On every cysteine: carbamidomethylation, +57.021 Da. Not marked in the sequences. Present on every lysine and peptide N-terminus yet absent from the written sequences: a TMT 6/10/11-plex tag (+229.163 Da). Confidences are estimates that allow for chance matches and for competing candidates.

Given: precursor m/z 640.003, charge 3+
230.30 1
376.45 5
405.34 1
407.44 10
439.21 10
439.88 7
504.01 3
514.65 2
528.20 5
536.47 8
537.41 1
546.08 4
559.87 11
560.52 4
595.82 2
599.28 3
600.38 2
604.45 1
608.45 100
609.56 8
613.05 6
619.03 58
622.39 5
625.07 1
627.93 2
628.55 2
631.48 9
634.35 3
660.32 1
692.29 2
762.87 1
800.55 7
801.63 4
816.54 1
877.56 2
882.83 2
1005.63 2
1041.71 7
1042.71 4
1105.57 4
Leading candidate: RASM[Oxidation]ADAGLYTCK
Match confidence: 0.95
Not ruled out: none
Elemental formula: C75[13C]8H138N20[15N]2O25S2 | Theoretical neutral mass: 1916.9854 Da | Intensity explained: 20% | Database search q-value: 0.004 | Protein: Titin (Ttn, A2ASS6) | Protein positions: 9199-9211 | Measured neutral mass: 1916.987 Da | Order not fixed by the main ion series: R1-D6, A7-G8, Y10-T11
Fragment assignments: 376.45 (y1), 439.21 (b6²⁺), 536.47 (y2), 537.41 (y2 iso1), 559.87 (b9²⁺), 634.35 (p-H2O³⁺), 800.55 (y4), 801.63 (y4 iso1), 877.56 (b6), 1005.63 (b8), 1041.71 (y7), 1042.71 (y7 iso1)

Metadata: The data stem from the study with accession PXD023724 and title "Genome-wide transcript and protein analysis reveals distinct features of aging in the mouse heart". Source species: Mus musculus. Protein digestion was performed with trypsin. The mass spectrometer used was Orbitrap Fusion, with CID as the fragmentation method. The fragment scans are low resolution (about ±0.5 m/z).